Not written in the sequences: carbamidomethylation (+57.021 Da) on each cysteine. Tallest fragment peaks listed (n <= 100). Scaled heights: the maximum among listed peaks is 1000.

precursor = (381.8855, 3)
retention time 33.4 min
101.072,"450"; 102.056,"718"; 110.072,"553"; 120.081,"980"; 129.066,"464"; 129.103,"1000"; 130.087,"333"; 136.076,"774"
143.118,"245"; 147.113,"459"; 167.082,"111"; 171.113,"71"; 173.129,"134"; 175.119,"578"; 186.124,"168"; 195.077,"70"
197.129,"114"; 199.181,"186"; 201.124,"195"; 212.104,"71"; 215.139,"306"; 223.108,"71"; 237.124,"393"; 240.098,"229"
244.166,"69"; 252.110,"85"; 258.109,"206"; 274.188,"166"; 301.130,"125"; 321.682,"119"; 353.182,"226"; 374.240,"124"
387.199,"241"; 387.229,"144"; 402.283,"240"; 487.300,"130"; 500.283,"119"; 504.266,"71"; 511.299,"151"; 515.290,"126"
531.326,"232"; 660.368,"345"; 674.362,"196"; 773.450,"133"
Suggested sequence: QELLEEVRK
Probability: 99%
Alternative assignments: none close
Elemental formula: C49H86N14O17
Bonds covered: 6 of 8
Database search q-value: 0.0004
Source protein: Vasodilator-stimulated phosphoprotein (VASP, F6VZY5)
Precursor neutral mass: 1142.635 Da
Explained peaks:
- a1, 101.072
- imm. E, 102.056
- y1-H2O, 129.103
- y1-NH3, 130.087
- y1, 147.113
- b2-H2O, 240.098
- b2, 258.109
- y5-H2O 2+, 321.682
- b3-H2O, 353.182
- y6 2+, 387.229
- y3, 402.283
- y4, 531.326
- y5, 660.368
- y6, 773.450

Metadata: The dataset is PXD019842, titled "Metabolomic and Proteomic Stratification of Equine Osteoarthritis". Source species: Equus caballus. Sample details: material: synovial fluid; extract: ProteoMiner depleted. Peptides were produced with trypsin as the protease. Measurements were performed with Q Exactive as the instrument.